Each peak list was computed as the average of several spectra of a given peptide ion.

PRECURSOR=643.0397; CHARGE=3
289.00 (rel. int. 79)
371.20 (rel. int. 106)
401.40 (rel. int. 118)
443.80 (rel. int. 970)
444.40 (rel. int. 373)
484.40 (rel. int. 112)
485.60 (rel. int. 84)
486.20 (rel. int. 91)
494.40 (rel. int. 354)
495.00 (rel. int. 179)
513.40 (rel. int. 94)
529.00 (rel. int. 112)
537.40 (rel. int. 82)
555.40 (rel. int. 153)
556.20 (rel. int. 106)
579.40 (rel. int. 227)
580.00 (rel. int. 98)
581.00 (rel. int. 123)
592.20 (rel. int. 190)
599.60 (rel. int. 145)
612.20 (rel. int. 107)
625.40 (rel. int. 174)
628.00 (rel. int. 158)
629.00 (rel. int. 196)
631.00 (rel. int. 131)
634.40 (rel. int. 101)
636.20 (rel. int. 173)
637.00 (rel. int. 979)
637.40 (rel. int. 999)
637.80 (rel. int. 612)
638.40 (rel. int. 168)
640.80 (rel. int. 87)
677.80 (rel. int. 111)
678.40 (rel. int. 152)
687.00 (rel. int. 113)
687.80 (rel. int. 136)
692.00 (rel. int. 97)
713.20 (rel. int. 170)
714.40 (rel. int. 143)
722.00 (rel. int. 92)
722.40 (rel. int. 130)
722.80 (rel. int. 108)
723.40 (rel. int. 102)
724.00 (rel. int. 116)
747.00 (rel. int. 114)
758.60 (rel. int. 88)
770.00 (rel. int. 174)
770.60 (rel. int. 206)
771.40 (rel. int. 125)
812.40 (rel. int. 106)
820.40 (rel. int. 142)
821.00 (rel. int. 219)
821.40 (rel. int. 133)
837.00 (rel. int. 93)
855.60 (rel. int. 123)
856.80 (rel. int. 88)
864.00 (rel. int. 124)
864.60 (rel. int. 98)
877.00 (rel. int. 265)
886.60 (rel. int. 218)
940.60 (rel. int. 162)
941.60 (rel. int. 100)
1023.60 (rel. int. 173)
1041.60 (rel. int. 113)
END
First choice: SLGLIAGGTGITPM(ox)LQLIR (firm, 99%)
PTMs: oxidation on M14
Formula: C85H151N23O25S
Monoisotopic mass: 1926.0972 Da
Order taken from the database: S1-L2, G3-L4, G7-T9, G10-I11, P13-Q16
Identified fragments: 637.40 (precursor-18(3+)), 443.80 (y7(2+)), 494.40 (y8(2+)), 877.00 (b18(2+)), 579.40 (y10(2+)), 886.60 (y7), 625.40 (y5-17), 1023.60 (b12-18), 940.60 (b11), 555.40 (b6), 722.40 (y14(2+)), 864.00 (y17(2+)), 401.40 (y3), 1041.60 (b12), 687.00 (y13(2+)), 484.40 (b5), 371.20 (b4), 941.60 (b11 isotope), 537.40 (b6-18)

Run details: Origin (species): Danio rerio. Fragmentation was done with CID. Fragment tolerance: 0.5 m/z.